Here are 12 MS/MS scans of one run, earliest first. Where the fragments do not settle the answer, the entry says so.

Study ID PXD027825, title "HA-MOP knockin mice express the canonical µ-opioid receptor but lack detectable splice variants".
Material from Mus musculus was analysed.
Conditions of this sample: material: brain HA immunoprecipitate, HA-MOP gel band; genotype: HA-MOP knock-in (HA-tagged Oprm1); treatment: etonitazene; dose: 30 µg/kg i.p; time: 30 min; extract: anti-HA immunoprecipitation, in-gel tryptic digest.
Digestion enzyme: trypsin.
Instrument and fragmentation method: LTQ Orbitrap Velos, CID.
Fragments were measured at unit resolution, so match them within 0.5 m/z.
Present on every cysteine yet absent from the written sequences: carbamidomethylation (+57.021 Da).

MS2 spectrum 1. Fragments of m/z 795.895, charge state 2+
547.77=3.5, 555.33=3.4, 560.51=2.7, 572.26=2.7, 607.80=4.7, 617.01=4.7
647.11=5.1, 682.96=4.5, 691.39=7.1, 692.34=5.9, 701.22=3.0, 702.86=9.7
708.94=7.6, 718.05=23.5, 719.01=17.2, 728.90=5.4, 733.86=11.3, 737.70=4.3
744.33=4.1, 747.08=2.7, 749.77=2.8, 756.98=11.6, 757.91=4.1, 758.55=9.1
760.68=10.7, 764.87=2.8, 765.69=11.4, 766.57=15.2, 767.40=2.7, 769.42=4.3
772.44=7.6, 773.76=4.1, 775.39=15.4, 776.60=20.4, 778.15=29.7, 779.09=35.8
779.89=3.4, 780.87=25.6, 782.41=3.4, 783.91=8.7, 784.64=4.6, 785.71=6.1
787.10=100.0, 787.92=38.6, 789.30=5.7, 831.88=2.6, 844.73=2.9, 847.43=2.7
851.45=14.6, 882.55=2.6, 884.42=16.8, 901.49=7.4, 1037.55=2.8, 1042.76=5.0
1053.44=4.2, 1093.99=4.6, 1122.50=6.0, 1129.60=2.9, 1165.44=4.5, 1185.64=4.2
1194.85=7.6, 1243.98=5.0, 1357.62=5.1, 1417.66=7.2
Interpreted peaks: 555.33 [b4]; 572.26 [y6-H2O]; 691.39 [y7]; 718.05 [y13²⁺]; 787.10 [precursor-H2O²⁺]; 789.30 [y8-NH3]; 882.55 [b7-H2O]; 1165.44 [y11]; 1417.66 [y13-NH3]
Proposed peptide: RRLETEDTSGSPSR
Reliability: 98%
Modified residues: none
Molecular formula: C62H107N23O26
Monoisotopic mass: 1589.7758 Da
Residues whose order the peaks leave open: R2-L3, T5-D7, T8-R14

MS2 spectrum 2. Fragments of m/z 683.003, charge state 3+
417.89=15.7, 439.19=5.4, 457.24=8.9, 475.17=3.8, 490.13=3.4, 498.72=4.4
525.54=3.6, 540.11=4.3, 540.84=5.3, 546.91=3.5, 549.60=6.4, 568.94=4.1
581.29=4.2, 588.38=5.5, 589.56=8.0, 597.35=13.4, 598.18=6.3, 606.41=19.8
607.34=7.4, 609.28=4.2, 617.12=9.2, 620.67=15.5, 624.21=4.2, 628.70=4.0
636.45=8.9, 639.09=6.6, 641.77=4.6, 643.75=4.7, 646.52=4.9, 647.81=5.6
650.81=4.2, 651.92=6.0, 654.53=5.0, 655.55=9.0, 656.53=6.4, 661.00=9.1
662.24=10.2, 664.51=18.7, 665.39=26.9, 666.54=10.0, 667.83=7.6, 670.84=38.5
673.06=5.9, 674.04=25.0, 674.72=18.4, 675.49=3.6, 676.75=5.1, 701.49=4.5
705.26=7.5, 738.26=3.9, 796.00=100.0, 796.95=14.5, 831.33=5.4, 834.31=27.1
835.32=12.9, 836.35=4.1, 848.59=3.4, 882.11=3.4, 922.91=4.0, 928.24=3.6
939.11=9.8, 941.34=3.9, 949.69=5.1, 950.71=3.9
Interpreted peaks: nothing assigned
Proposed peptide: none found

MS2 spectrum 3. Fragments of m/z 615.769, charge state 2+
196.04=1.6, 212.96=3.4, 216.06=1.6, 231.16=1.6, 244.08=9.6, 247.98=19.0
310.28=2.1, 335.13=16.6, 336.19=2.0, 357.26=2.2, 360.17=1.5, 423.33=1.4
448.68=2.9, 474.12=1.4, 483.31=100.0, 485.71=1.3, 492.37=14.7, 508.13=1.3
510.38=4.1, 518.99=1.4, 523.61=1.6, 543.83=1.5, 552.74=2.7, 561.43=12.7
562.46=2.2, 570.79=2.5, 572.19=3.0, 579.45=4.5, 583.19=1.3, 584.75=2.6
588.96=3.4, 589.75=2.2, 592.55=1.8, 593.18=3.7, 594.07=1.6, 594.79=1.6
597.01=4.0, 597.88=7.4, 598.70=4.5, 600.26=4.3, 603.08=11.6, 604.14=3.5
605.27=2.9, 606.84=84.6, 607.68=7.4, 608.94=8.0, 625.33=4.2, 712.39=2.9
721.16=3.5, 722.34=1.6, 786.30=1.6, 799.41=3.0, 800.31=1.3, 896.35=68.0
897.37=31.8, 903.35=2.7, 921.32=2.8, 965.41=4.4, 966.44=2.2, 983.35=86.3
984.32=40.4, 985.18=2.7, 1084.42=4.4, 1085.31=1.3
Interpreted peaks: 247.98 [b2]; 310.28 [y2]; 335.13 [b3]; 448.68 [y8²⁺]; 483.31 [y9-H2O²⁺]; 492.37 [y9²⁺ or y4-H2O]; 510.38 [y4]; 606.84 [precursor-H2O²⁺]; 625.33 [y5]; 712.39 [y6]; 721.16 [b7]; 722.34 [b7 iso1]; 799.41 [y7]; 800.31 [y7 iso1]; 896.35 [y8]; 897.37 [y8 iso1]; 903.35 [b9-H2O]; 921.32 [b9]; 965.41 [y9-H2O]; 983.35 [y9]; 984.32 [y9 iso1]; 1084.42 [b10]; 1085.31 [b10 iso1]
Proposed peptide: SCSPSSDSIYK
Reliability: 99%
Modified residues: only the fixed ones
Molecular formula: C50H79N13O21S
Monoisotopic mass: 1229.5234 Da
Residues whose order the peaks leave open: S1-C2, S8-I9

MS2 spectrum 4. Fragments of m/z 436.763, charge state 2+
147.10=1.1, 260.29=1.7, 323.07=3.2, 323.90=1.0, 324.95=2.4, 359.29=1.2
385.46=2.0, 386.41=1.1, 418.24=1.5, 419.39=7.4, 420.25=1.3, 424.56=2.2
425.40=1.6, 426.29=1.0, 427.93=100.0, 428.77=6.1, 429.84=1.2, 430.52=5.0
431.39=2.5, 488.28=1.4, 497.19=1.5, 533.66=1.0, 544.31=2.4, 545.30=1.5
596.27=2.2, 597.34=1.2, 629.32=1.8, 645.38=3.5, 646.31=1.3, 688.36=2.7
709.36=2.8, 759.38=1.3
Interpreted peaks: 427.93 [precursor-H2O²⁺]; 430.52 [y4]; 544.31 [y5]; 596.27 [b6-NH3]; 645.38 [y6]; 646.31 [y6 iso1]; 709.36 [b7-NH3]
Proposed peptide: QVTNAVLK
Reliability: 95%
Modified residues: none
Molecular formula: C38H69N11O12
Monoisotopic mass: 871.5127 Da
Residues whose order the peaks leave open: Q1-V2, A5-K8

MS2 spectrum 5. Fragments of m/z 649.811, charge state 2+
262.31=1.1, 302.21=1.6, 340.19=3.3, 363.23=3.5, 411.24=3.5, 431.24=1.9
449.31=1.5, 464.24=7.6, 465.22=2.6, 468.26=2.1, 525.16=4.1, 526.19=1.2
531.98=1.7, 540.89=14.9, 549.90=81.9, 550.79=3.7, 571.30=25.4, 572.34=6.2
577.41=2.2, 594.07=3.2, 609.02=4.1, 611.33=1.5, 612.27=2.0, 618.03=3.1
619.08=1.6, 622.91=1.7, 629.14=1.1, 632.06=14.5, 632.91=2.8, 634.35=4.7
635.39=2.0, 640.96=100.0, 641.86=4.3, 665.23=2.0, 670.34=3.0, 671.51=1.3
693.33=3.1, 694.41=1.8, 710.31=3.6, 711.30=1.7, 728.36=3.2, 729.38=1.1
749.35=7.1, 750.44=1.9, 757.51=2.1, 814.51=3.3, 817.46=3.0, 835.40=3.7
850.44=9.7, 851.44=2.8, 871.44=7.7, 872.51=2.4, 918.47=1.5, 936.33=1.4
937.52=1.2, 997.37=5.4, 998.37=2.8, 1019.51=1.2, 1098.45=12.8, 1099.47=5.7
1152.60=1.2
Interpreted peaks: 363.23 [y3]; 464.24 [y4]; 465.22 [y4 iso1]; 540.89 [y10-H2O²⁺]; 549.90 [y10²⁺]; 577.41 [y5]; 634.35 [y6]; 635.39 [y6 iso1]; 640.96 [precursor-H2O²⁺]; 749.35 [y7]; 750.44 [y7 iso1]; 817.46 [b8-H2O]; 835.40 [b8]; 850.44 [y8]; 851.44 [y8 iso1]; 997.37 [y9]; 998.37 [y9 iso1]; 1098.45 [y10]; 1099.47 [y10 iso1]
Proposed peptide: SITM[Oxidation]TDGLTTDK
Reliability: 99%
Modified residues: oxidation on M4
Molecular formula: C52H91N13O23S
Monoisotopic mass: 1297.6071 Da
Residues whose order the peaks leave open: S1-I2, T10-K12

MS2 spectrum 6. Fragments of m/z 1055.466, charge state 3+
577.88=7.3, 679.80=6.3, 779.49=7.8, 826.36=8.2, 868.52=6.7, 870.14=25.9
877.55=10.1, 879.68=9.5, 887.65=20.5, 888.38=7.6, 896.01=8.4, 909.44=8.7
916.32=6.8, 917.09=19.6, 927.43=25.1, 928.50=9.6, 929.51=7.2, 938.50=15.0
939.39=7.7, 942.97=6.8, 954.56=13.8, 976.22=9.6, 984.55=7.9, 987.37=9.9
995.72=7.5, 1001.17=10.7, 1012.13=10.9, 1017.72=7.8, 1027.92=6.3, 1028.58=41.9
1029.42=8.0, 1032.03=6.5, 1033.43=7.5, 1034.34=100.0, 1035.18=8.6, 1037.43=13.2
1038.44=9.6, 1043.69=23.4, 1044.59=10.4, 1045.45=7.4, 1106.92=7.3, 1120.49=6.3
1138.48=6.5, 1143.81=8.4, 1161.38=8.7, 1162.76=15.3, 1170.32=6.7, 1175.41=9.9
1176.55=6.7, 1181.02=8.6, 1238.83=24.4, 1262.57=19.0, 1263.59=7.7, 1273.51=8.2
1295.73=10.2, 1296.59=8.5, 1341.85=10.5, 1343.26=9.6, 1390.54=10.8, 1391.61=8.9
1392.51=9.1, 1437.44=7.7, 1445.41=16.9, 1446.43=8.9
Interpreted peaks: 826.36 [b8]; 909.44 [y9-H2O]; 927.43 [y9]; 928.50 [y9 iso1]; 938.50 [y18²⁺]; 942.97 [b18-H2O²⁺]; 954.56 [b9]; 995.72 [b19²⁺]; 1012.13 [y19²⁺]; 1028.58 [y10]; 1029.42 [y10 iso1]; 1170.32 [y22²⁺]; 1175.41 [y11]; 1238.83 [y23²⁺]; 1262.57 [y12]; 1263.59 [y12 iso1]; 1341.85 [b26²⁺]; 1390.54 [b13]
Proposed peptide: TNSDSALHQSTM[Oxidation]TPSQAESFTGGSQDAHQK
Reliability: 99%
Modified residues: oxidation on M12
Molecular formula: C127H198N40O53S
Monoisotopic mass: 3163.3749 Da
Residues whose order the peaks leave open: T1-L7, S10-T11, P14-E18, G22-D26, A27-K30

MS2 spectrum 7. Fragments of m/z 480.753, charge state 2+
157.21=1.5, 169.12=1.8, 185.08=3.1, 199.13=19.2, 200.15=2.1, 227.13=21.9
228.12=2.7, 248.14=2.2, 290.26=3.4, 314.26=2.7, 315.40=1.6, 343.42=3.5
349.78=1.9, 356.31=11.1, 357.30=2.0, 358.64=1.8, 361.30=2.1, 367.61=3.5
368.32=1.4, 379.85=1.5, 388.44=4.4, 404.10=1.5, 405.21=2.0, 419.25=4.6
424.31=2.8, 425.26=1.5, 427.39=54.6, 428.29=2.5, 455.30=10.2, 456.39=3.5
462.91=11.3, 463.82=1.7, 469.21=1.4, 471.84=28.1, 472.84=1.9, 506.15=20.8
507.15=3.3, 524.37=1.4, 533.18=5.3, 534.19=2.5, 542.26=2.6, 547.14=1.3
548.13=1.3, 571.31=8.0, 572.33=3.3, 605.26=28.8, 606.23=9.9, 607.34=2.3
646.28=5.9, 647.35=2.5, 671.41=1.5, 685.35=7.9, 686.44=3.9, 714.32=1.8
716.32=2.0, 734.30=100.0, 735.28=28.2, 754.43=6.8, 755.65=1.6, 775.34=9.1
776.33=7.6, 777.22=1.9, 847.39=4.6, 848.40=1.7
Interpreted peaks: 199.13 [a2]; 227.13 [b2]; 290.26 [y2]; 356.31 [b3]; 357.30 [b3 iso1]; 367.61 [y6²⁺]; 419.25 [y3]; 424.31 [y7²⁺]; 455.30 [b4]; 456.39 [b4 iso1]; 471.84 [precursor-H2O²⁺]; 506.15 [y4]; 507.15 [y4 iso1]; 542.26 [b5]; 605.26 [y5]; 606.23 [y5 iso1]; 716.32 [y6-H2O]; 734.30 [y6]; 735.28 [y6 iso1]; 847.39 [y7]; 848.40 [y7 iso1]
Proposed peptide: ILEVSEDR
Reliability: 99%
Modified residues: none
Molecular formula: C40H69N11O16
Monoisotopic mass: 959.4924 Da
Residues whose order the peaks leave open: D7-R8

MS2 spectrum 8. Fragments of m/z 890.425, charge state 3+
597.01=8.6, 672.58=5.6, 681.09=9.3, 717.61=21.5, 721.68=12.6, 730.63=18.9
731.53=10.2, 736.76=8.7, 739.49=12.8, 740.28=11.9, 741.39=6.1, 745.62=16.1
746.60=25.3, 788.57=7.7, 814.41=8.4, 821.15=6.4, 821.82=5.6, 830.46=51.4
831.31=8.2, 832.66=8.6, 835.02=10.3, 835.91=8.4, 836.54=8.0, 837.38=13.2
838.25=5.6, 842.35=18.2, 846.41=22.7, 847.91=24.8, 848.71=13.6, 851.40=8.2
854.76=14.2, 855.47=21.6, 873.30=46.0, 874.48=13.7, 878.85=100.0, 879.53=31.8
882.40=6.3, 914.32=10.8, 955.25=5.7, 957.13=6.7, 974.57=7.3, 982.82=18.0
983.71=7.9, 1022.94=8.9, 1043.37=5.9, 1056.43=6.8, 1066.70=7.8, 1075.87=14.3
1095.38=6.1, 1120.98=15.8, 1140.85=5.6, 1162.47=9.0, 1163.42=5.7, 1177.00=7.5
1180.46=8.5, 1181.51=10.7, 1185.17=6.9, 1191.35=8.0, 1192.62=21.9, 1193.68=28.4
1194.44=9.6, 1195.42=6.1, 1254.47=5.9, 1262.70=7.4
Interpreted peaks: 597.01 [y10²⁺]; 717.61 [y19³⁺]; 739.49 [y6 or b13²⁺]; 745.62 [y13²⁺]; 814.41 [y14²⁺]; 878.85 [y15²⁺]; 914.32 [b8 or y16²⁺]; 957.13 [b17-H2O²⁺]; 982.82 [y17²⁺ or y8]; 1043.37 [b9]; 1075.87 [y19²⁺]; 1162.47 [b10-H2O]; 1163.42 [b10-H2O iso1]; 1180.46 [b10]; 1192.62 [y10]; 1193.68 [b21²⁺]
Proposed peptide: ECTEGEHAEHPTVPLKDVVEQHK
Reliability: 90%
Modified residues: only the fixed ones
Molecular formula: C113H177N33O40S
Monoisotopic mass: 2668.2551 Da
Residues whose order the peaks leave open: E1-E4, G5-A8, P11-V13, P14-Q21, H22-K23

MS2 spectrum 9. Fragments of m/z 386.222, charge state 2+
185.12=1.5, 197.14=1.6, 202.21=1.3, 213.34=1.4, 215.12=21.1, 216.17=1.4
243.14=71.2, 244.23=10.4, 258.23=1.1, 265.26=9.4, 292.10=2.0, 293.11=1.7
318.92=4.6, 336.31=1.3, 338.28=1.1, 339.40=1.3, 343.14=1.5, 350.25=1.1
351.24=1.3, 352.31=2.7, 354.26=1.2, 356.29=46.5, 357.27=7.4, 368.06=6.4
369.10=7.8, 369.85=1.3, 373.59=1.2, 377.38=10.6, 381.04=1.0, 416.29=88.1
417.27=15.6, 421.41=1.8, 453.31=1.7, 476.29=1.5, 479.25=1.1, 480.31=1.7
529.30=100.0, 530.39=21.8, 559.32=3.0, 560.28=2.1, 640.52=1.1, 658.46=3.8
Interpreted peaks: 215.12 [a2]; 243.14 [b2]; 265.26 [y5²⁺]; 356.29 [b3]; 357.27 [b3 iso1]; 377.38 [precursor-H2O²⁺]; 416.29 [y4]; 417.27 [y4 iso1]; 529.30 [y5]; 530.39 [y5 iso1]; 658.46 [y6]
Proposed peptide: LELPGSR
Reliability: 90%
Modified residues: none
Molecular formula: C33H58N10O11
Monoisotopic mass: 770.4287 Da
Residues whose order the peaks leave open: P4-R7

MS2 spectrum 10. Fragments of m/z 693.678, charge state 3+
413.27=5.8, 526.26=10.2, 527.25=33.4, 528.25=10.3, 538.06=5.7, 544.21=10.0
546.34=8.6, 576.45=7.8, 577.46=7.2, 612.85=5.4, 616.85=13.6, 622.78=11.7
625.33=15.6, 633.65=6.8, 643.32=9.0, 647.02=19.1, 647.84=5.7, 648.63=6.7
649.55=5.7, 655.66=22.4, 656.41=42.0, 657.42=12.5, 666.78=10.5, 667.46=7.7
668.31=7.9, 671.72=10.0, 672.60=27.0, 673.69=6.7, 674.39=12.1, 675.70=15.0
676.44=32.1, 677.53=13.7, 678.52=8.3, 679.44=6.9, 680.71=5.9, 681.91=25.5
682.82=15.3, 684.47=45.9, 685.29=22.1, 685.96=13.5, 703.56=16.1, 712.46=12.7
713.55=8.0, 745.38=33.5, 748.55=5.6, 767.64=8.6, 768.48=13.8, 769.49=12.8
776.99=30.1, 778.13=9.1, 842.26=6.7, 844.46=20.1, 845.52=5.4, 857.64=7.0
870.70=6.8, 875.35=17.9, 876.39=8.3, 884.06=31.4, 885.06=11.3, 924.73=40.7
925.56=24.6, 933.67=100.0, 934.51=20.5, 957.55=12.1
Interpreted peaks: 413.27 [y4-NH3]; 527.25 [y5]; 528.25 [y5 iso1]; 538.06 [y10²⁺]; 656.41 [y6]; 657.42 [y6 iso1]; 712.46 [b13²⁺]; 748.55 [b7]; 776.99 [b14²⁺]; 884.06 [y16²⁺]; 933.67 [y17²⁺]
Proposed peptide: NVVGQHLQEM[Oxidation]GTIEPPDAK
Reliability: 99%
Modified residues: oxidation on M10
Molecular formula: C88H143N25O31S
Monoisotopic mass: 2078.0103 Da
Residues whose order the peaks leave open: N1-V2, G4-L7, Q8-E9, M10-I13, P15-K19

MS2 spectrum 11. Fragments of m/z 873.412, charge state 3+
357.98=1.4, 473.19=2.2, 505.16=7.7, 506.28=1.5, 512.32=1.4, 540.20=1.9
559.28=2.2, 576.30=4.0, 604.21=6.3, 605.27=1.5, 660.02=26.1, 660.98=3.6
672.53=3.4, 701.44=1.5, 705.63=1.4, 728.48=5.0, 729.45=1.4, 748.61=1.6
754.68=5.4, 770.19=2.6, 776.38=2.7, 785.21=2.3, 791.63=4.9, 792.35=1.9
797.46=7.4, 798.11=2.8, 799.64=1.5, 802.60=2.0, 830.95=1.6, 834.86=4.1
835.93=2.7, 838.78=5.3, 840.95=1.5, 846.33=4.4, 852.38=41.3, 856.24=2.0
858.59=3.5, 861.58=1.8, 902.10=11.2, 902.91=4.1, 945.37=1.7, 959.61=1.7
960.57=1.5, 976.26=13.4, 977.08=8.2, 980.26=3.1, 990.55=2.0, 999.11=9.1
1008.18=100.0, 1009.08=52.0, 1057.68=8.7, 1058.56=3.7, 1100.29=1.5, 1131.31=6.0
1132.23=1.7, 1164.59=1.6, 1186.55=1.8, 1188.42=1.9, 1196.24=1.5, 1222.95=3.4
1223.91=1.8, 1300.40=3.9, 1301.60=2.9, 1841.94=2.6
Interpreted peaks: 505.16 [b4]; 506.28 [b4 iso1]; 604.21 [b5]; 605.27 [b5 iso1]; 660.02 [y11²⁺]; 672.53 [y17³⁺]; 728.48 [y12²⁺]; 797.46 [y20³⁺]; 798.11 [b7-H2O]; 858.59 [y14²⁺]; 902.10 [y15²⁺]; 976.26 [b17-NH3²⁺]; 999.11 [y17-H2O²⁺]; 1008.18 [y17²⁺]; 1057.68 [y18²⁺]; 1131.31 [y19²⁺]; 1222.95 [b21²⁺]; 1300.40 [b11]
Proposed peptide: DLEM[Oxidation]VPDSM[Oxidation]LHPSTERPTFIDR
Reliability: 99%
Modified residues: oxidation on M4 and oxidation on M9
Molecular formula: C111H176N30O39S2
Monoisotopic mass: 2617.2152 Da
Residues whose order the peaks leave open: D1-L2, P6-D7, M9-L10, P12-D21

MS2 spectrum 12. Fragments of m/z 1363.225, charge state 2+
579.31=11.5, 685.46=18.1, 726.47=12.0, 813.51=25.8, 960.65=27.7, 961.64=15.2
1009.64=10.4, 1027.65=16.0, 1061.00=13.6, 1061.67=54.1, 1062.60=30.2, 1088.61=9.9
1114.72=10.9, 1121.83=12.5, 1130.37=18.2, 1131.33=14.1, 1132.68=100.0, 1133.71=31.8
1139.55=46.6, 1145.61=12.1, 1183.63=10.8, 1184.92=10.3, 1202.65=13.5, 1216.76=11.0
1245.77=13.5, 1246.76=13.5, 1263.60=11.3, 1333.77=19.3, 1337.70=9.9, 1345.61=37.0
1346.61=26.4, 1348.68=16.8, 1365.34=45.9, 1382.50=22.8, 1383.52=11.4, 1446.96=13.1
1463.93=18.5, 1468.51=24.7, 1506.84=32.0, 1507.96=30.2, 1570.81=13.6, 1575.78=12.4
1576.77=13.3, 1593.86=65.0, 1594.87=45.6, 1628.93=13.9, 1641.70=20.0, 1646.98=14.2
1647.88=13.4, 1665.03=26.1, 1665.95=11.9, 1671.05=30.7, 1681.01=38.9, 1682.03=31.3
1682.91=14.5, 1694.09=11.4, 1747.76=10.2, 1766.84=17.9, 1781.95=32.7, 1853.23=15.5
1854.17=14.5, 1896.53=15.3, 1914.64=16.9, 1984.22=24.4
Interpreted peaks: 685.46 [y6]; 726.47 [b7-H2O]; 813.51 [y7]; 960.65 [y8]; 961.64 [y8 iso1]; 1027.65 [b10-H2O]; 1061.67 [y9]; 1062.60 [y9 iso1]; 1114.72 [y10-H2O or b11-H2O]; 1132.68 [y10]; 1133.71 [y10 iso1]; 1139.55 [y21²⁺]; 1245.77 [y11]; 1348.68 [b13-H2O]; 1506.84 [y13]; 1507.96 [y13 iso1]; 1575.78 [b15-H2O]; 1593.86 [y14]; 1594.87 [y14 iso1]; 1646.98 [b16-H2O]; 1665.03 [b16]; 1665.95 [b16 iso1]; 1681.01 [y15]; 1682.03 [y15 iso1]; 1781.95 [y16]
Proposed peptide: TFTVPVVEATSSFNLATFQSQLIPK
Reliability: 99%
Modified residues: none
Molecular formula: C126H197N29O38
Monoisotopic mass: 2724.4374 Da
Residues whose order the peaks leave open: T1-V4, P5-A9, F13-N14, S20-K25